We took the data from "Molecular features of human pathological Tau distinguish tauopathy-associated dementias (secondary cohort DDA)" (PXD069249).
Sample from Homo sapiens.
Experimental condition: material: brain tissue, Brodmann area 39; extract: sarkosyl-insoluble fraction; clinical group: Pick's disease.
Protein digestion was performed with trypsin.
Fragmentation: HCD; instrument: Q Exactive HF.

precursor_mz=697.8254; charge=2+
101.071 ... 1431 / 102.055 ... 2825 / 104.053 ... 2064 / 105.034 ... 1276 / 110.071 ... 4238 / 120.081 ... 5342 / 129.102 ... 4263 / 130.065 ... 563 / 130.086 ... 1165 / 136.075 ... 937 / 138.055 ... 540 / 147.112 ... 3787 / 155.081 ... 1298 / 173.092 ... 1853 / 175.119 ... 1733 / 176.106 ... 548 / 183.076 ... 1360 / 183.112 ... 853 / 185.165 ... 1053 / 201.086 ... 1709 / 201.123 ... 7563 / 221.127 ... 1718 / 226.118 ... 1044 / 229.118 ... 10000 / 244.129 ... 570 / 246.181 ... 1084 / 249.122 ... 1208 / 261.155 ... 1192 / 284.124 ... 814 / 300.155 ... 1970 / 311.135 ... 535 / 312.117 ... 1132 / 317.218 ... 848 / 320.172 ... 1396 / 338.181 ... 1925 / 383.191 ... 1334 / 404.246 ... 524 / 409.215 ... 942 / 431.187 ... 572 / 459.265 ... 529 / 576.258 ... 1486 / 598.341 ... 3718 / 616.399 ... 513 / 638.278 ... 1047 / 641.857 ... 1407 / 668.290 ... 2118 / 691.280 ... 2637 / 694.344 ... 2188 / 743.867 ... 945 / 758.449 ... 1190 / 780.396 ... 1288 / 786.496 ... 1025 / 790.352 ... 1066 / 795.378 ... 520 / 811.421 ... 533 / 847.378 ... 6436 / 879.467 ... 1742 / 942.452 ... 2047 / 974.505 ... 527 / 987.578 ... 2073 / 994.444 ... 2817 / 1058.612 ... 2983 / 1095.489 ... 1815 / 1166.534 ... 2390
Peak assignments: {"y1+": 175.12, "y6+": 847.38, "y7+": 994.44, "y8+": 1095.49, "y9+": 1166.53, "b2+": 229.12, "b3+": 300.16, "b4-H2O+": 383.19, "a1+": 102.06, "a2+": 201.12, "Imm-M": 104.05, "Imm-F": 120.08, "Imm-Y": 136.08}
Proposed peptide: EVATFYTMYNR (98%)
Elemental formula: C63H91N15O19S | Theoretical neutral mass: 1393.6336 Da | Bond coverage: 5 of 10 | Neutral mass: 1393.636 Da | Cleavage: one end was not made by the enzyme | Residues whose order the peaks leave open: E1-V2, Y6-N10